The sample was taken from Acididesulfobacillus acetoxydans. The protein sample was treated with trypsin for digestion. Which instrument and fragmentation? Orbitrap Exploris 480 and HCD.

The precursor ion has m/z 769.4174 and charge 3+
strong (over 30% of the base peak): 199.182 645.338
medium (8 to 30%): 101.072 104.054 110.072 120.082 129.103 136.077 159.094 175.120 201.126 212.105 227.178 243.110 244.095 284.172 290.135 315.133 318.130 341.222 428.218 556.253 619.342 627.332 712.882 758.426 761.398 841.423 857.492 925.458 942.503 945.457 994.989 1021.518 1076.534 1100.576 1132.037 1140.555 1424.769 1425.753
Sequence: LLNEAVQNPNLDQVIPTYHK
Probability correct: 0.90
Lower-ranked matches: none
Mods: none
Elemental formula: C103H164N28O32
Calculated mass: 2305.2066 Da
Matched intensity: 66%
Cleavages seen: 8 of 19
Organism: Acididesulfobacillus acetoxydans
Observed mass: 2305.230 Da
Fragment assignments: 645.338 y(5); 199.182 a(2); 129.103 y(1)-H2O; 758.426 y(6); 315.133 NEA internal; 712.882 y(12)++; 1100.576 y(9); 1424.769 y(12); 244.095 NE internal; 212.105 NP internal; 227.178 b(2); 857.492 y(7); 284.172 y(2); 341.222 b(3); 627.332 y(5)-H2O; 136.077 imm. Y; 101.072 imm. Q; 243.110 QN internal; 1076.534 b(10)-NH3; 110.072 imm. H; 761.398 y(13)-NH3++; 428.218 LNEA internal